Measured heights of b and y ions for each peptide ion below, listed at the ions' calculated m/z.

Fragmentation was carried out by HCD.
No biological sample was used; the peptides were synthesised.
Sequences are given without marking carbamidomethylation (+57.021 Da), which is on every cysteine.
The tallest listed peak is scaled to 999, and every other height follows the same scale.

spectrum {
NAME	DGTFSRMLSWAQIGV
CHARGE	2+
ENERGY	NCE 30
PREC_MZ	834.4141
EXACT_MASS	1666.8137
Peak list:
[118.086] 59 <y1+>
[175.108] 265 <y2+>
[288.192] 414 <y3+>
[416.250] 107 <y4+>
[591.274] 94 <b10++>
[626.793] 234 <b11++>
[690.822] 111 <b12++>
[747.364] 174 <b13++>
[795.345] 96 <b7+>
[908.429] 816 <b8+>
[995.461] 584 <b9+>
[1181.541] 482 <b10+>
[1252.578] 836 <b11+>
[1380.636] 999 <b12+>
}

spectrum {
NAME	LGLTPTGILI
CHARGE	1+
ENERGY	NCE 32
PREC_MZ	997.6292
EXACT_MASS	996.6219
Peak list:
[171.113] 180 <b2+>
[245.186] 150 <y2+>
[284.197] 282 <b3+>
[385.245] 331 <b4+>
[415.292] 17 <y4+>
[482.297] 897 <b5+>
[516.339] 21 <y5+>
[583.345] 184 <b6+>
[613.392] 999 <y6+>
[640.366] 262 <b7+>
[714.440] 131 <y7+>
[753.451] 292 <b8+>
[866.535] 112 <b9+>
}

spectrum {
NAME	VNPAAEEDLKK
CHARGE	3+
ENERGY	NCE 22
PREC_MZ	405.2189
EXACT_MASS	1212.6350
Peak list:
[147.113] 45 <y1+>
[214.119] 165 <b2+>
[388.292] 14 <y3+>
[416.724] 17 <y7++>
[452.243] 37 <y8++>
[500.769] 999 <y9++>
[557.791] 102 <y10++>
[632.361] 10 <y5+>
[761.404] 18 <y6+>
[832.441] 40 <y7+>
[903.478] 28 <y8+>
}

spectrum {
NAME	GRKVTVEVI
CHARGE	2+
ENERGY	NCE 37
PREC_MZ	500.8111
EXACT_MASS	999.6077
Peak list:
[132.102] 224 <y1+>
[214.130] 55 <b2+>
[231.170] 181 <y2+>
[271.674] 28 <b5++>
[321.208] 80 <b6++>
[342.225] 45 <b3+>
[385.730] 114 <b7++>
[435.264] 37 <b8++>
[441.293] 88 <b4+>
[542.341] 173 <b5+>
[641.409] 227 <b6+>
[770.452] 999 <b7+>
[869.520] 95 <b8+>
}

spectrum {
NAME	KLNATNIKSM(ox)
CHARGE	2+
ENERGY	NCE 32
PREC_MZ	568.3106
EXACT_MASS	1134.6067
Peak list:
[166.053] 824 <y1+>
[242.186] 325 <b2+>
[253.085] 999 <y2+>
[356.229] 151 <b3+>
[381.180] 721 <y3+>
[427.266] 114 <b4+>
[442.272] 47 <b8++>
[485.788] 245 <b9++>
[494.264] 180 <y4+>
[528.314] 139 <b5+>
[608.307] 274 <y5+>
[642.357] 316 <b6+>
[709.355] 302 <y6+>
[755.441] 643 <b7+>
[780.392] 214 <y7+>
[883.536] 374 <b8+>
[894.435] 712 <y8+>
[970.568] 109 <b9+>
[1007.519] 282 <y9+>
}

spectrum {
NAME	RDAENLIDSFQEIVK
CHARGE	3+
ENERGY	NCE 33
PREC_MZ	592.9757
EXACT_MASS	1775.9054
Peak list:
[147.113] 80 <y1+>
[236.611] 14 <b4++>
[246.181] 55 <y2+>
[272.135] 10 <b2+>
[293.633] 47 <b5++>
[343.172] 37 <b3+>
[350.175] 35 <b6++>
[359.265] 58 <y3+>
[382.221] 15 <y6++>
[406.717] 11 <b7++>
[425.737] 3 <y7++>
[472.215] 120 <b4+>
[488.308] 70 <y4+>
[507.746] 5 <b9++>
[586.258] 969 <b5+>
[616.366] 101 <y5+>
[645.310] 3 <b11++>
[699.342] 999 <b6+>
[709.831] 13 <b12++>
[763.435] 88 <y6+>
[812.426] 70 <b7+>
[850.467] 164 <y7+>
[927.453] 54 <b8+>
[965.494] 606 <y8+>
[1014.485] 19 <b9+>
[1078.578] 73 <y9+>
[1161.553] 7 <b10+>
[1191.662] 3 <y10+>
[1289.612] 3 <b11+>
[1418.655] 8 <b12+>
}